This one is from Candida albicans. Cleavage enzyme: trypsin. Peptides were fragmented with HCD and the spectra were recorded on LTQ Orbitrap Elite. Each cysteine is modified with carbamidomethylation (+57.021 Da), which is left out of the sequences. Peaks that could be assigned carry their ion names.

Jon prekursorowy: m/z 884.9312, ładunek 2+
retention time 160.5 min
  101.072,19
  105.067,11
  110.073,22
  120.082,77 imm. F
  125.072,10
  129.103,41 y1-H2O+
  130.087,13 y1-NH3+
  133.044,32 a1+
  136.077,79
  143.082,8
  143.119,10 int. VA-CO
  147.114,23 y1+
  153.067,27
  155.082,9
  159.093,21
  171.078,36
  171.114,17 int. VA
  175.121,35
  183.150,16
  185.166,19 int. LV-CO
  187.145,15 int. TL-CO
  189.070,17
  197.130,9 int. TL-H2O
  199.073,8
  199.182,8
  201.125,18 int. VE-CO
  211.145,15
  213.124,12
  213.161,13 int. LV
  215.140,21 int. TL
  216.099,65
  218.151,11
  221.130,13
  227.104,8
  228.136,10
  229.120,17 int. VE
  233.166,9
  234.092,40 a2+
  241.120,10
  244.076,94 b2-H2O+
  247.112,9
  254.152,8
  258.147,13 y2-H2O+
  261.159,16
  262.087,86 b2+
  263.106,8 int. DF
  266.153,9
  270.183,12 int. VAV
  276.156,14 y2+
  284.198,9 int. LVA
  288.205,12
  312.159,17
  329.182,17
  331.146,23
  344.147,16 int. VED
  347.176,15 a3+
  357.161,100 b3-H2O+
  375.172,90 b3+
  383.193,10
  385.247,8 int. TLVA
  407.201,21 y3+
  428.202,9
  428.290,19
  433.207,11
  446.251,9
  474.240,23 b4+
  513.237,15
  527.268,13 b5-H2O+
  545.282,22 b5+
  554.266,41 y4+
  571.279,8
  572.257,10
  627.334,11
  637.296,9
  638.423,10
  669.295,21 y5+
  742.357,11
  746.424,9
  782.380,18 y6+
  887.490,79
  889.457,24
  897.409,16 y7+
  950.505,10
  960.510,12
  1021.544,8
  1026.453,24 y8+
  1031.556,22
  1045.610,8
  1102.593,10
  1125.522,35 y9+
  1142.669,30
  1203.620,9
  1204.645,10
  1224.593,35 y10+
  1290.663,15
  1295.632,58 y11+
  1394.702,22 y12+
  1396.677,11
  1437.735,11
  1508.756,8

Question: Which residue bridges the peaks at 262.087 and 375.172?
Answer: Difference 113.085, in line with leucine or isoleucine (L/I) (residue mass 113.084).

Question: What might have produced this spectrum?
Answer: CTLVAVVEDLDFMEK
Posterior probability: 99%

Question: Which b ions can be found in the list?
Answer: b2, b3, b4 and b5.